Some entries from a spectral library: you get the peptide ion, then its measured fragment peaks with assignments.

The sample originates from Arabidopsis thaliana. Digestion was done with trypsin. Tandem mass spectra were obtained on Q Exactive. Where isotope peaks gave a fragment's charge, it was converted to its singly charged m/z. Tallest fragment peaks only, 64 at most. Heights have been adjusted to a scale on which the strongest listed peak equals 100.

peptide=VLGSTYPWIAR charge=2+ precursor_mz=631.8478
120.080 6
122.081 3
129.102 3
130.086 1
136.075 9 immonium Y
147.112 3
171.112 2 int LG
173.127 5
175.118 3 y(1)
183.148 4
185.164 31 a(2)
201.122 4
213.158 10 b(2)
217.133 6
229.116 1
245.127 2
246.154 4 y(2)
270.179 2 b(3)
284.137 3 int PW
359.237 1 y(3)
493.248 1
550.270 4
604.326 2
610.633 1
621.306 1
625.339 1 y(5)-NH3
642.368 44 y(5)
717.409 1
805.431 13 y(6)
827.491 4
903.471 4
904.475 8
906.480 13 y(7)
968.378 2
993.508 11 y(8)
1014.503 1
1017.561 6
1032.520 5 y(9)-H2O
1050.531 100 y(9)
1114.612 6
1163.618 5 y(10)
1164.635 1
1704.741 2
1707.846 2
Match confidence: 99%

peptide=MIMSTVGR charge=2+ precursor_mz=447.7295
120.080 7
129.102 5
130.085 2
133.060 11
136.075 2
143.117 2
147.112 6
149.023 14
158.092 2 y(1)-NH3
167.033 2
167.055 2
169.133 1
172.114 16
173.128 2 int TV-CO
175.086 2
175.118 4 y(1)
201.122 2 int TV
208.952 1
209.054 2
215.113 2 y(2)-NH3
216.097 2
217.136 61 a(2)
226.081 2
227.065 4
232.139 2 y(2)
235.106 2
240.133 3 int TVG-H2O
244.091 12
245.131 13 b(2)
258.143 9 int TVG
263.101 2
276.154 10
294.143 2
302.115 2
306.159 1
312.153 1
314.180 2 y(3)-NH3
331.207 3 y(3)
343.013 1
359.027 3
359.190 2
360.027 4
361.023 20
376.185 2
391.179 6
392.143 1
401.183 1
432.254 5 y(4)
501.276 1 y(5)-H2O
519.285 28 y(5)
538.247 13
561.248 2
588.302 1
632.316 3 y(6)-H2O
633.296 1 y(6)-NH3
650.325 100 y(6)
762.362 2
763.411 12 y(7)
796.345 2
894.435 2
Match confidence: 99%